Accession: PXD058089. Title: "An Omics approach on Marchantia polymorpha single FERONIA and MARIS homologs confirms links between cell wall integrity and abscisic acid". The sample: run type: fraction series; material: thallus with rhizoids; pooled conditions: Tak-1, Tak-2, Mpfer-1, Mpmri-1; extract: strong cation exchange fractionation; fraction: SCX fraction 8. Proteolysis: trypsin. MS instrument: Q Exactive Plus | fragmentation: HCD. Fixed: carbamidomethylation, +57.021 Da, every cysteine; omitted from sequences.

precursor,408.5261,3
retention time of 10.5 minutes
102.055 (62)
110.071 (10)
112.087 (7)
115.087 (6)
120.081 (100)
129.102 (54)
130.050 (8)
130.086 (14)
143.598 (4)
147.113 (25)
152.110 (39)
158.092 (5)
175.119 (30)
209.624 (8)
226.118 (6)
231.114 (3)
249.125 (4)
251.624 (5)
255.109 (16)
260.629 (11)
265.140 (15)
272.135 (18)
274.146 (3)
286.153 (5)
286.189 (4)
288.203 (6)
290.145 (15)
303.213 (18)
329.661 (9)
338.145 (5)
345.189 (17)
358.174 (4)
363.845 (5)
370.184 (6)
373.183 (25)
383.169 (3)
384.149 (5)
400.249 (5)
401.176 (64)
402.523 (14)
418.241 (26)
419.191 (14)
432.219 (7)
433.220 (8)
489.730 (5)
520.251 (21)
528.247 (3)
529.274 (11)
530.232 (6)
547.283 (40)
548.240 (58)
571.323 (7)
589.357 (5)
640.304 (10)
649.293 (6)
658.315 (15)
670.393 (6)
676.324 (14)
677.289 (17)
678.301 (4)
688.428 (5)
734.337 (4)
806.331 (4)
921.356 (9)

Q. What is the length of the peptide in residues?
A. Its length is 9 residues.

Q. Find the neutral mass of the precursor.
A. 1222.556 Da, i.e. (m/z − 1.00728) × 3.

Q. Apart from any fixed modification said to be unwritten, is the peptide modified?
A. No, there is none to report.

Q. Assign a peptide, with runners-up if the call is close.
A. {"DREFEEDRK": 0.99}

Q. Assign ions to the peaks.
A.
- y1, 147.113
- y2, 303.213
- y2^2, 152.110
- y3, 418.241
- y3^2, 209.624
- y4, 547.283
- y4^2, 274.146
- y5, 676.324
- y8^3, 370.184
- b2, 272.135
- b3, 401.176
- b4, 548.240
- b5, 677.289
- b6, 806.331
- b7, 921.356
- y1-H2O, 129.102
- y1-NH3, 130.086
- y2-NH3, 286.189
- y2-NH3^2, 143.598
- y4-H2O, 529.274
- y4-H2O^2, 265.140
- y5-H2O, 658.315
- y5-H2O^2, 329.661
- b2-NH3, 255.109
- b3-H2O, 383.169
- b3-NH3, 384.149
- b4-H2O, 530.232
- a3, 373.183
- a4, 520.251
- a5, 649.293
- parent-H2O^3, 402.523
- RE internal, 286.153
- REF internal, 433.220
- imm E, 102.055
- imm R-NH3, 112.087
- imm F, 120.081